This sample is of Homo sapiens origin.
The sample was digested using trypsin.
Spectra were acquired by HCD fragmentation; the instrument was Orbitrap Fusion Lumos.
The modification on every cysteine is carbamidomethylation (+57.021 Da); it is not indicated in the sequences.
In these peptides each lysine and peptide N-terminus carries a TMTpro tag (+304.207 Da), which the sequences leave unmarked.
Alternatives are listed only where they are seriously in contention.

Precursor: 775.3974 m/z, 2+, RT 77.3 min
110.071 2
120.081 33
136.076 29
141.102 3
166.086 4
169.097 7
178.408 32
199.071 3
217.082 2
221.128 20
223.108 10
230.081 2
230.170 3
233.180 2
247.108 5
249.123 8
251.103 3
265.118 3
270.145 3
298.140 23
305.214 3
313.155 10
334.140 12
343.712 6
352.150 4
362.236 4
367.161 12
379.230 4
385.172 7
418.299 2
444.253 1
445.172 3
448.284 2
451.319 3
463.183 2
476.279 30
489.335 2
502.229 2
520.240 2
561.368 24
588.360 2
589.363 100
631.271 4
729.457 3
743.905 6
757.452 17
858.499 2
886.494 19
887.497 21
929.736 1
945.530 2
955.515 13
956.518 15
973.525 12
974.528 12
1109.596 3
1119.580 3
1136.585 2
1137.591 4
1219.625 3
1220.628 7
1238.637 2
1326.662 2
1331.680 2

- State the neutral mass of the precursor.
  1548.780 Da, found by subtracting 1.00728 from the m/z and multiplying the difference by 2.

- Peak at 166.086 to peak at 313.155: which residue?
  The spacing of 147.069 matches phenylalanine (F), whose residue mass is 147.068.

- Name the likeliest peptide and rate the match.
  GNIPAESYTFF
Est. probability: 0.99

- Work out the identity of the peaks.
  120.081 [immonium F], 136.076 [immonium Y], 141.102 [int(PA-CO)], 166.086 [y1], 169.097 [int(PA)], 199.071 [int(ES-H2O)], 217.082 [int(ES)], 221.128 [int(TF-CO)], 223.108 [int(SY-CO)], 247.108 [int(YT-H2O)], 249.123 [int(TF)], 251.103 [int(SY)], 265.118 [int(YT)], 298.140 [int(PAE)], 305.214 [tag ion], 313.155 [y2], 334.140 [int(SYT-H2O)], 352.150 [int(SYT)], 362.236 [b1], 385.172 [int(PAES)], 448.284 [a2], 476.279 [b2], 561.368 [a3], 589.363 [b3], 729.457 [a5], 757.452 [b5], 858.499 [a6], 886.494 [b6], 887.497 [b6 M+1], 945.530 [a7], 955.515 [b7-H2O], 956.518 [b7-H2O M+1], 973.525 [b7], 974.528 [b7 M+1], 1136.585 [b8], 1219.625 [b9-H2O]

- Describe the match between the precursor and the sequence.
  Theory gives m/z 775.3965; the error is then +1.1 ppm.

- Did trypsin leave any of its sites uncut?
  There are none.

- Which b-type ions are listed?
  b1, b2, b3, b5, b6, b7 and b8.

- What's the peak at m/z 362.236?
  The ion observed at m/z 362.236 is b1. It represents the first residue (G), charge 1+.